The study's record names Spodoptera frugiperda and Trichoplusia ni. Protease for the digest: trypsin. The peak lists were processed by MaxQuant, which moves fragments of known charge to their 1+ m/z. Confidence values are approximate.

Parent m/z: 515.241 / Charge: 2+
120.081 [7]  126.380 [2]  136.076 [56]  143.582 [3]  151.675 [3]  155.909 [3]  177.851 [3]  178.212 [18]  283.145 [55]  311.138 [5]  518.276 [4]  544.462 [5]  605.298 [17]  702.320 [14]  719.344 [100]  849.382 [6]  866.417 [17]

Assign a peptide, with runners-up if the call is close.
#1 YFNSQTNR | very high, 99%

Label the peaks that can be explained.
518.276 y4, 605.298 y5, 719.344 y6, 866.417 y7, 311.138 b2, 702.320 y6-NH3, 849.382 y7-NH3, 283.145 a2, 120.081 imm(F), 136.076 imm(Y)

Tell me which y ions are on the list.
y4, y5, y6 and y7.

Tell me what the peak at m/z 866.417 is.
The peak at m/z 866.417 is the ion y7, which here means the last 7 residues (FNSQTNR), charge 1+.

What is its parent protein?
Uncharacterized protein LOC113493965 (LOC113493965, A0A7E5VHM7, Trichoplusia ni), residues 79 to 86.